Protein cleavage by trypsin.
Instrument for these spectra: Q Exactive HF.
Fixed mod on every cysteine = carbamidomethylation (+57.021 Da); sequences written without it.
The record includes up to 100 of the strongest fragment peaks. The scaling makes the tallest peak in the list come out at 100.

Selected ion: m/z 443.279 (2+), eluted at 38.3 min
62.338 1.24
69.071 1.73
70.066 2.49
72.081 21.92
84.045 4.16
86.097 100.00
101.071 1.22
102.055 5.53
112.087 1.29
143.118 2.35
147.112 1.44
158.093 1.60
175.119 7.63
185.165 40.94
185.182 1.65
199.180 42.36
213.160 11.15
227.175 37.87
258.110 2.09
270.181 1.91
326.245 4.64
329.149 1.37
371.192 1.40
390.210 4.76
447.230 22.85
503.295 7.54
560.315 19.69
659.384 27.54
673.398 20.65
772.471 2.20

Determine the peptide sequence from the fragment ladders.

Precursor neutral mass is 884.543 Da (m/z 443.279, charge state 2+).

Series: y; read from: C-terminus; start: water plus a proton (19.018):
y1 175.119: +156.101 = R
y ion 390.210: +215.091 = a mass that would fit N + T, or Q + S
y ion 447.230: +57.020 = G
y ion 560.315: +113.085 = L/I
y ion 659.384: +99.069 = V
y ion 772.471: +113.087 = L/I
How far from the last y ion to MH+? 113.08 = L/I

b series | from N-terminus | start H+ (1.007):
b2 227.175: +226.168 = perhaps L/I + L/I
b3 326.245: +99.070 = V

Result: LLVLG<gap 215.091>R, incomplete where a mass is shown. Leu and Ile weigh the same, so both are written L.

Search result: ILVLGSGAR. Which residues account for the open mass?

The gap of 215.091 is SGA, calculated 215.091.
The whole peptide comes to 884.544 Da, against 884.543 measured.

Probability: 99%
Identified fragments:
- y1, 175.119
- y4, 390.210
- y5, 447.230
- y6, 560.315
- y7, 659.384
- y8, 772.471
- b2, 227.175
- b3, 326.245
- y1-NH3, 158.093
- a2, 199.180
- internal-LV-CO, 185.165
- internal-LV, 213.160
- internal-VLG, 270.181
- immonium V, 72.081
- immonium L/I, 86.097
- immonium R-NH3, 112.087